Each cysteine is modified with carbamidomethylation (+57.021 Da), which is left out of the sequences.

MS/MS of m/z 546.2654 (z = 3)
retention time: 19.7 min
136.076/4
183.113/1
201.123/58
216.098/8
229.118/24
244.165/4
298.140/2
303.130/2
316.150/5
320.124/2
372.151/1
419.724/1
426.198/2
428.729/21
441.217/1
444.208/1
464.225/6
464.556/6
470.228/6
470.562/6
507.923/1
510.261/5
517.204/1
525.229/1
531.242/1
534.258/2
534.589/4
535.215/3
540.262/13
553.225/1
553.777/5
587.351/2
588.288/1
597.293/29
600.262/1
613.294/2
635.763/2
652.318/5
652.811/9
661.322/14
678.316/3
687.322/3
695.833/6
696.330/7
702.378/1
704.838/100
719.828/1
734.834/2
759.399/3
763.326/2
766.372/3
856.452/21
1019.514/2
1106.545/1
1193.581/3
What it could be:
1) DLSQSSYPGDNTKPK [99%]
PTMs: none
Mass error: +0.2 ppm
Backbone bonds with an ion: 11 of 14
Neutral mass: 1635.774 Da
Peak annotations: [(704.84, "y13 2+"), (201.12, "a2"), (597.29, "y11 2+"), (229.12, "b2"), (428.73, "y8 2+"), (856.45, "y8"), (661.32, "y12 2+"), (540.26, "p-H2O 3+"), (652.81, "y12-NH3 2+"), (216.10, "internal SQ"), (696.33, "y13-NH3 2+"), (695.83, "y13-H2O 2+"), (470.56, "y13 3+ M+1"), (470.23, "y13 3+"), (652.32, "y12-H2O 2+"), (316.15, "b3"), (553.78, "y10 2+"), (510.26, "y9 2+"), (244.17, "y2"), (136.08, "immonium Y"), (1193.58, "y11"), (759.40, "y7"), (763.33, "b7-H2O"), (587.35, "y5"), (1019.51, "y9"), (613.29, "internal PGDNTK"), (426.20, "b4-H2O"), (298.14, "b3-H2O"), (303.13, "internal SQS"), (507.92, "y14 3+"), (419.72, "y8-H2O 2+"), (1106.55, "y10"), (441.22, "y12 3+"), (588.29, "y11-H2O 2+"), (702.38, "y6"), (600.26, "b6-H2O"), (531.24, "b5"), (444.21, "b4")]

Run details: The sample: run type: standard. The data were collected using HCD fragmentation. Material: synthetic peptides.